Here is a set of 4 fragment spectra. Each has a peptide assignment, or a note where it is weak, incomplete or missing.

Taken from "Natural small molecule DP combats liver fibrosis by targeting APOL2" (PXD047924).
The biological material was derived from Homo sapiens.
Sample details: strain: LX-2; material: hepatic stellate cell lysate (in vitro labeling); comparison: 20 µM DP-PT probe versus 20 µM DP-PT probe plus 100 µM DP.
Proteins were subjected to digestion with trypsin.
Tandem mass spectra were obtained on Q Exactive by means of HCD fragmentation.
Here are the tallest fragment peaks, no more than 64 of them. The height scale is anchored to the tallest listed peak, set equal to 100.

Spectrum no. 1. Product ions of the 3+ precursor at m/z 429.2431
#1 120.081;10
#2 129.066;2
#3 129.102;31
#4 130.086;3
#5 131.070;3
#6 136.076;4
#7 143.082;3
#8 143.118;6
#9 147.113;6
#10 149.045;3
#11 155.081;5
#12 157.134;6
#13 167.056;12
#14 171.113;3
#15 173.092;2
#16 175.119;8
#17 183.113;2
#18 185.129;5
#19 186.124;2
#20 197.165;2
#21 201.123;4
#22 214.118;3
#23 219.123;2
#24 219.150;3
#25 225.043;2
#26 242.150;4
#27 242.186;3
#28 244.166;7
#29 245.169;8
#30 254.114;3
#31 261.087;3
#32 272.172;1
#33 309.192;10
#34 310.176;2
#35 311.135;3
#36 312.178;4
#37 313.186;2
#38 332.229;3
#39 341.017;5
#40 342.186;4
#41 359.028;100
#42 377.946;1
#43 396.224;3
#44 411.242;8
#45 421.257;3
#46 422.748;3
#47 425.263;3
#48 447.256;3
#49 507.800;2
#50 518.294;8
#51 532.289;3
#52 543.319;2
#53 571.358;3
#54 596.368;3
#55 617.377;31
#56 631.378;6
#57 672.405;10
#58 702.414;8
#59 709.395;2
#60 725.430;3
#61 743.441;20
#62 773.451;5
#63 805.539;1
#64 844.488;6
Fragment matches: nothing assigned
Match: unknown

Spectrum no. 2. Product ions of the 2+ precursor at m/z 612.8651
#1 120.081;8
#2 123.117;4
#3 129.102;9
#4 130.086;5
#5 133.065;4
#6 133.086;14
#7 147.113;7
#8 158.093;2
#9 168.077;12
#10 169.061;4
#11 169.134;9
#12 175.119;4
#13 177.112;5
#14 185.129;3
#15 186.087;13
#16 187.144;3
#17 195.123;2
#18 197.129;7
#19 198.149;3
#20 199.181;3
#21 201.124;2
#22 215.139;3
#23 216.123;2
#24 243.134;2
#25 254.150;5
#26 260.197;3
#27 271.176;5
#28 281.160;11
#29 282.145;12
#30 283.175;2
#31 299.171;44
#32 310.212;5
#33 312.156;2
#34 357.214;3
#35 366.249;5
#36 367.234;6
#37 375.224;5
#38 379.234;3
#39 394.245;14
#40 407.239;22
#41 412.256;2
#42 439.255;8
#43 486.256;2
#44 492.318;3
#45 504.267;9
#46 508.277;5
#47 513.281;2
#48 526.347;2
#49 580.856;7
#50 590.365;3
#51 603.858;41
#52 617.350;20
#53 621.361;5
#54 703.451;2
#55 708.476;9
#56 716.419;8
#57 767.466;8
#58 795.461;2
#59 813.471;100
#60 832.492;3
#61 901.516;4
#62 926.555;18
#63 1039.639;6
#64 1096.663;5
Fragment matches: y7 = 813.47; b3 = 299.17; p-H2O++ = 603.86; y7++ = 407.24; y5 = 617.35; y8 = 926.56; b4-H2O = 394.25; b2 = 186.09; b2-H2O = 168.08; b3-NH3 = 282.15; b3-H2O = 281.16; y4 = 504.27; int PV-CO = 169.13; y1-H2O = 129.10; y6 = 716.42; int PVLE = 439.26; y1 = 147.11; int PV = 197.13; y9 = 1039.64; a3 = 271.18; y3 = 375.22; int LPV = 310.21; y1-NH3 = 130.09; y10 = 1096.66; b2-NH3 = 169.06; y2 = 260.20; y3-H2O = 357.21; int LE-CO = 215.14; b6-H2O = 590.37; b8-H2O = 832.49; a2 = 158.09; b4 = 412.26; b7-H2O = 703.45; y7-H2O = 795.46; int LE = 243.13; y4-H2O = 486.26
Match: QGLLPVLES[Formyl]LK
Probability correct: 90%
Alternatives: none
Formula: C56H97N13O17 | Taxon: Bos taurus

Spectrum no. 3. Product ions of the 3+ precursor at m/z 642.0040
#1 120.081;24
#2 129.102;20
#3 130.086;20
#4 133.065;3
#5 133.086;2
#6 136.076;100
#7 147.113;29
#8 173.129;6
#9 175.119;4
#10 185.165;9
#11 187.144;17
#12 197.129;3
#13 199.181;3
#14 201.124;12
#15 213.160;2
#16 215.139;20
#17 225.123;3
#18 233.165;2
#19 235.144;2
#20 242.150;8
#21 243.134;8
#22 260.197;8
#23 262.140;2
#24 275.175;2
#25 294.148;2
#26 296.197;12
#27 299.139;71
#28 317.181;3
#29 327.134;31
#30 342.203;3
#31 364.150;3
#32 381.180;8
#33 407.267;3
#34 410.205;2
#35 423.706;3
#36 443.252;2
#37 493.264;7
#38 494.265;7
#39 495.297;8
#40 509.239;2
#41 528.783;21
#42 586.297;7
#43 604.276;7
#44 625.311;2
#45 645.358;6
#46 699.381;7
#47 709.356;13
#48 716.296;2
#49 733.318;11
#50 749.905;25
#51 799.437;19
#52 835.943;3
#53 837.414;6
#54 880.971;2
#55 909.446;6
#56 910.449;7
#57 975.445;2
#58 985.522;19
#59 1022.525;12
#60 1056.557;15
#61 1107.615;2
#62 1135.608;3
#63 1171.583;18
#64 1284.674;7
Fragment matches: imm(Y) = 136.08; a2 = 299.14; b2 = 327.13; y1 = 147.11; y13++ = 749.91; imm(F) = 120.08; y9++ = 528.78; y1-H2O = 129.10; y1-NH3 = 130.09; int TI = 215.14; y14++ = 799.44; y8 = 985.52; y10 = 1171.58; int TI-CO = 187.14; y9 = 1056.56; int VT = 201.12; y2 = 260.20; y11 = 1284.67; y12++ = 699.38; y8++ = 493.26; y10++ = 586.30; int VT-CO = 173.13; y3 = 407.27; int TI-H2O = 197.13; int IID = 342.20; int TIID = 443.25; y15++ = 880.97; b4-H2O = 509.24
Match: YYVTIIDAP[Oxidation]GHRDFIK
Probability correct: 50%
Alternatives: YYVTIIDAPGH[Oxidation]RDFIK 20%
Positional isomers that this scan does not fully resolve.

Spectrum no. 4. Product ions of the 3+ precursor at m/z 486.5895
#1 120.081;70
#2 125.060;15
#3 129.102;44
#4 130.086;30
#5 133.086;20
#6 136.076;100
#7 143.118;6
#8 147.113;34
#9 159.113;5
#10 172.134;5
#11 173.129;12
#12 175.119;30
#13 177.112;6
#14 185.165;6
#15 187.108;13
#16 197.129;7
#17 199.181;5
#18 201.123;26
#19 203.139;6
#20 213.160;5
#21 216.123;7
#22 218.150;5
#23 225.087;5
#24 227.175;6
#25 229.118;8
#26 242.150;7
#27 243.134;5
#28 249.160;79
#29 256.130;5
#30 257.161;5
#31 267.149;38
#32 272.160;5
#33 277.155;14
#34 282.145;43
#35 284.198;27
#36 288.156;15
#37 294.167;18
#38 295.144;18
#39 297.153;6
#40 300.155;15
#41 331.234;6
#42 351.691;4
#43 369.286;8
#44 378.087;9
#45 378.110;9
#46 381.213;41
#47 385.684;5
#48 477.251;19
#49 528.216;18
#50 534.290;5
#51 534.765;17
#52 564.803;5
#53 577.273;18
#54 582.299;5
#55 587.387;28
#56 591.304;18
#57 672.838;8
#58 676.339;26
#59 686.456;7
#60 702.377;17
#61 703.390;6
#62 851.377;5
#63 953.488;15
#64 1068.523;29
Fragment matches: imm(Y) = 136.08; a2 = 249.16; y1-H2O = 129.10; y1 = 147.11; y1-NH3 = 130.09; y9 = 1068.52; y2-NH3 = 201.12; y8++ = 477.25; y10++ = 591.30; y9++ = 534.77; y8 = 953.49; b2 = 277.16; y11++ = 672.84; y2 = 218.15; y3++ = 159.11; y10-H2O++ = 582.30
Match: LYIDSYEK[Methyl]DVAK
Probability correct: 35%
Alternatives: LYIDSYE[Methyl]KDVAK 30%; LYIDSYEKD[Methyl]VAK 20%
Positional isomers that this scan does not fully resolve.
Taxon: Homo sapiens